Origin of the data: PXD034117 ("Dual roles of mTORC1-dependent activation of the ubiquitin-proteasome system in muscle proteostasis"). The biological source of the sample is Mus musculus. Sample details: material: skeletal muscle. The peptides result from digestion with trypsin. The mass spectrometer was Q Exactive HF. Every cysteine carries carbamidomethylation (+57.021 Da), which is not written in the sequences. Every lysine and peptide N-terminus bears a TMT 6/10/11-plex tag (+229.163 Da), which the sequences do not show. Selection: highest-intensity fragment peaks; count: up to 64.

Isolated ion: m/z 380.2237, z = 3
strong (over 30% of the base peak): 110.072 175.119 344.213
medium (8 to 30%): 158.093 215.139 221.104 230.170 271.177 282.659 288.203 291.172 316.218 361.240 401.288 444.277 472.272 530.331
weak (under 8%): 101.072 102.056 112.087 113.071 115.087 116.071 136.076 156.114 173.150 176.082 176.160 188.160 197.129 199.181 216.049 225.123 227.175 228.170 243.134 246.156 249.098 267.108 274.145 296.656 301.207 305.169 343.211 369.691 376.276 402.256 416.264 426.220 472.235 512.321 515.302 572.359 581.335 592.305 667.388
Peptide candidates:
* NQHEIIR (confidence 99%)
Mods: only the fixed ones | Formula: C46[13C]4H84N15[15N]O14 | Monoisotopic mass: 1137.6457 Da | Precursor error: +3.1 ppm | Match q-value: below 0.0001 | Protein: Protein diaphanous homolog 1 (Diaph1, O08808) | Precursor neutral mass: 1137.649 Da | Stretches of unproven order: none
Assigned peaks: Q immonium 101.072 | E immonium 102.056 | H immonium 110.072 | R-NH3 immonium 112.087 | y1-NH3 158.093 | y1 175.119 | int II-CO 199.181 | int EI-CO 215.139 | int EI-H2O 225.123 | int II 227.175 | cleaved tag 230.170 | int EI 243.134 | int HE-H2O 249.098 | int HE 267.108 | y2-NH3 271.177 | y2 288.203 | b3-NH3++ 296.656 | b3++ 305.169 | a1 316.218 | b1 344.213 | b4++ 369.691 | y3 401.288 | a2 444.277 | b2 472.272 | y4-H2O 512.321 | y4 530.331 | a3 581.335 | b3-NH3 592.305 | y5 667.388